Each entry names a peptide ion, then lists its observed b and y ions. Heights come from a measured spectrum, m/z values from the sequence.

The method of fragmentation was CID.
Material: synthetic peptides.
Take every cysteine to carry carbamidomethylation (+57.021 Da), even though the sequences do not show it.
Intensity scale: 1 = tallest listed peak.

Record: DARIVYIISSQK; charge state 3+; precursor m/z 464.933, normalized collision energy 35
(138.089, 0.001) [y2++] (147.113, 0.012) [y1+] (172.090, 0.003) [b3++]
(187.071, 0.008) [b2+] (225.121, 0.009) [y4++] (275.171, 0.017) [y2+]
(278.166, 0.068) [b5++] (281.663, 0.295) [y5++] (338.205, 0.171) [y6++]
(343.172, 0.021) [b3+] (359.698, 0.201) [b6++] (362.203, 0.191) [y3+]
(416.240, 0.652) [b7++] (419.737, 0.147) [y7++] (449.235, 1.000) [y4+]
(456.257, 0.128) [b4+] (469.271, 0.002) [y8++] (472.782, 0.232) [b8++]
(516.298, 0.149) [b9++] (555.325, 0.206) [b5+] (562.320, 0.743) [y5+]
(603.864, 0.041) [y10++] (623.843, 0.117) [b11++] (639.382, 0.031) [y11++]
(675.404, 0.141) [y6+] (718.388, 0.429) [b6+] (831.472, 0.405) [b7+]
(838.467, 0.058) [y7+] (937.535, 0.001) [y8+] (944.556, 0.010) [b8+]
(1118.620, 0.001) [b10+]

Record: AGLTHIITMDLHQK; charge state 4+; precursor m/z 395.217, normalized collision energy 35
(129.066, 0.043) [b2+] (138.082, 0.001) [y3+++] (138.089, 0.001) [y2++]
(147.113, 0.014) [y1+] (206.619, 0.011) [y3++] (214.119, 0.004) [y5+++]
(240.632, 0.010) [b5++] (242.150, 0.015) [b3+] (257.799, 0.008) [y6+++]
(263.161, 0.229) [y4++] (275.171, 0.015) [y2+] (291.481, 0.003) [y7+++]
(297.174, 0.009) [b6++] (320.674, 0.012) [y5++] (329.176, 0.006) [y8+++]
(343.198, 0.006) [b4+] (353.716, 0.014) [b7++] (366.871, 0.107) [y9+++]
(386.195, 0.050) [y6++] (412.230, 0.042) [y3+] (412.557, 0.042) [y10+++]
(435.232, 0.011) [b12+++] (436.718, 0.068) [y7++] (446.240, 0.225) [y11+++]
(469.760, 0.070) [b9++] (477.919, 0.047) [b13+++] (480.257, 0.049) [b5+]
(483.934, 0.564) [y12+++] (493.260, 0.086) [y8++] (502.941, 1.000) [y13+++]
(525.314, 0.035) [y4+] (527.273, 0.087) [b10++] (549.802, 0.033) [y9++]
(583.816, 0.001) [b11++] (593.341, 0.011) [b6+] (618.332, 0.035) [y10++]
(640.341, 0.019) [y5+] (652.345, 0.003) [b12++] (668.856, 0.033) [y11++]
(706.425, 0.026) [b7+] (716.374, 0.001) [b13++] (771.382, 0.009) [y6+]
(807.472, 0.007) [b8+] (872.429, 0.007) [y7+] (1098.598, 0.001) [y9+]

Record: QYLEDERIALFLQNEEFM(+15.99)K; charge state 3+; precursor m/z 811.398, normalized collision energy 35
(292.129, 0.040) [b2+] (294.148, 0.071) [y2+] (350.155, 0.017) [y5++]
(405.213, 0.043) [b3+] (407.176, 0.025) [y6++] (441.217, 0.254) [y3+]
(471.205, 0.107) [y7++] (524.259, 0.081) [b8++] (527.747, 0.136) [y8++]
(534.256, 0.060) [b4+] (559.777, 0.203) [b9++] (570.259, 0.281) [y4+]
(601.282, 0.276) [y9++] (616.320, 0.211) [b10++] (649.283, 0.119) [b5+]
(657.824, 0.174) [y10++] (689.854, 0.371) [b11++] (693.342, 0.055) [y11++]
(699.302, 0.320) [y5+] (746.396, 0.363) [b12++] (778.325, 0.196) [b6+]
(813.345, 0.029) [y6+] (827.935, 0.081) [y13++] (867.446, 0.067) [b14++]
(892.456, 1.000) [y14++] (931.968, 0.209) [b15++] (934.427, 0.024) [b7+]
(941.403, 0.646) [y7+] (949.969, 0.090) [y15++] (996.489, 0.171) [b16++]
(1014.491, 0.274) [y16++] (1047.510, 0.087) [b8+] (1054.487, 0.301) [y8+]
(1070.023, 0.066) [b17++] (1071.033, 0.221) [y17++] (1118.548, 0.112) [b9+]
(1143.541, 0.310) [b18++] (1201.556, 0.230) [y9+] (1231.632, 0.095) [b10+]
(1314.640, 0.105) [y10+] (1378.700, 0.087) [b11+] (1385.677, 0.022) [y11+]
(1491.784, 0.051) [b12+] (1619.843, 0.003) [b13+]